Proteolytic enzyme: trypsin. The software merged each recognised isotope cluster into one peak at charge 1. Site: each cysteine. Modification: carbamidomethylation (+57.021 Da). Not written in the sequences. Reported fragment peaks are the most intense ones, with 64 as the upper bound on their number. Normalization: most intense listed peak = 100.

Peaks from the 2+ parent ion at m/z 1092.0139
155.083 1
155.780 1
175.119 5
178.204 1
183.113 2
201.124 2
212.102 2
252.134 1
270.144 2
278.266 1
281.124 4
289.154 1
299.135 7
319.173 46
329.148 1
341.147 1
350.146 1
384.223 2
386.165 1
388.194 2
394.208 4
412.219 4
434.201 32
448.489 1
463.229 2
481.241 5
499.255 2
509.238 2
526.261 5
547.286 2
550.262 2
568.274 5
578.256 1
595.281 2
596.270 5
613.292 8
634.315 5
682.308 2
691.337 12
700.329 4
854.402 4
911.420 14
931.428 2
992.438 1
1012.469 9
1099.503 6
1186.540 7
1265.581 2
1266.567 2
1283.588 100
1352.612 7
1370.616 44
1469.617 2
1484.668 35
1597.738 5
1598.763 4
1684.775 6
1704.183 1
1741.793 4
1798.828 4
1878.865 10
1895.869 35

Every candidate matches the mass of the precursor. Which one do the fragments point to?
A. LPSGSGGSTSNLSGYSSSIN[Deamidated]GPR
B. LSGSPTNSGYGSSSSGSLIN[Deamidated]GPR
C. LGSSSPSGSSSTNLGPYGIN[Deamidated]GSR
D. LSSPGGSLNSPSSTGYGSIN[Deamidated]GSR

D.

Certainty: very strong, 99%
Peak assignments: y1 (175.119); y3 (319.173); y4 (434.201); y5 (547.286); y6 (634.315); y7 (691.337); y8 (854.402); y9 (911.420); y10 (1012.469); y11 (1099.503); y11^2 (550.262); y12 (1186.540); y13 (1283.588); y14 (1370.616); y15 (1484.668); y16 (1597.738); y17 (1684.775); y18 (1741.793); y19 (1798.828); y20 (1895.869); b2 (201.124); b6 (499.255); y13-H2O (1265.581); y13-NH3 (1266.567); y14-H2O (1352.612); y20-NH3 (1878.865); b2-H2O (183.113); b3-H2O (270.144); b6-H2O (481.241); b7-H2O (568.274); internal-PG (155.083); internal-PGG (212.102); internal-NSP-H2O (281.124); internal-NSP (299.135); internal-SSPG (329.148); internal-NSPS (386.165); internal-LNSP (412.219); internal-PGGSLN (526.261)